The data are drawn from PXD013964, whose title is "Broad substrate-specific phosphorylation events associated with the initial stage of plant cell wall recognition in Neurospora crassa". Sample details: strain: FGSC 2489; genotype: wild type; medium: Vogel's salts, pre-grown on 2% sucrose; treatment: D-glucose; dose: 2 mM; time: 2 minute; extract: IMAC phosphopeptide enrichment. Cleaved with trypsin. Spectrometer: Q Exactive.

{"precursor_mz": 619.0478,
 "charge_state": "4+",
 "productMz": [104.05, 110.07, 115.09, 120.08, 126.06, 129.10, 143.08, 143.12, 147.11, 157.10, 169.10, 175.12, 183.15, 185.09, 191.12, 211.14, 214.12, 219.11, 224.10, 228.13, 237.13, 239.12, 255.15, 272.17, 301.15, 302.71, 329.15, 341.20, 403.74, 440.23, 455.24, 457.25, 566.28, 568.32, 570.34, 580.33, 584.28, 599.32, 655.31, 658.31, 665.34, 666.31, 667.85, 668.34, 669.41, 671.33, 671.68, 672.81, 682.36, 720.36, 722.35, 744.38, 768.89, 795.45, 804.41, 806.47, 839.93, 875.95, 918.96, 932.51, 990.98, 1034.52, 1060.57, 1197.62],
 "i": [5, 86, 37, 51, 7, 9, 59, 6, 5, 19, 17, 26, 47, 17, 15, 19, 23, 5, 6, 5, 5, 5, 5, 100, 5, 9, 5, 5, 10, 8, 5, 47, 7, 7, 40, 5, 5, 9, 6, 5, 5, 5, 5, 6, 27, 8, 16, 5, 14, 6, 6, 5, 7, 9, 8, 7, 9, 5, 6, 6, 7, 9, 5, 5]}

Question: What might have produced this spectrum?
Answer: LPPSGSSAAATTHHQHLNLNS[Phospho]PR
Match confidence: near certain

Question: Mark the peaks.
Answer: 110.07: imm. H, 115.09: int. AA-28, 143.08: int. AA, 157.10: int. PS-28, 175.12: y1, 183.15: a2, 185.09: int. PS, 211.14: b2, 214.12: int. AAA, 228.13: int. LN, 239.12: int. TH, 255.15: y2-17, 272.17: y2, 301.15: int. SAAA, 329.15: int. PSGS, 341.20: y3-98, 455.24: y4-98, 568.32: y5-98, 599.32: y10-98^2, 667.85: y11-98^2, 682.36: y6-98, 722.35: b15^2, 768.89: y13-98^2, 795.45: y7-98, 804.41: y14-98^2, 839.93: y15-98^2, 918.96: y17-98^2, 932.51: y8-98, 1034.52: y20-98^2, 1060.57: y9-98, 1197.62: y10-98

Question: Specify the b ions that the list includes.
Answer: b2 and b15.

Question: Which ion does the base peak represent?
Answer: The ion observed at m/z 272.17 is y2. It represents the last 2 residues (PR), charge 1+.

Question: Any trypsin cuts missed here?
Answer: No site was missed.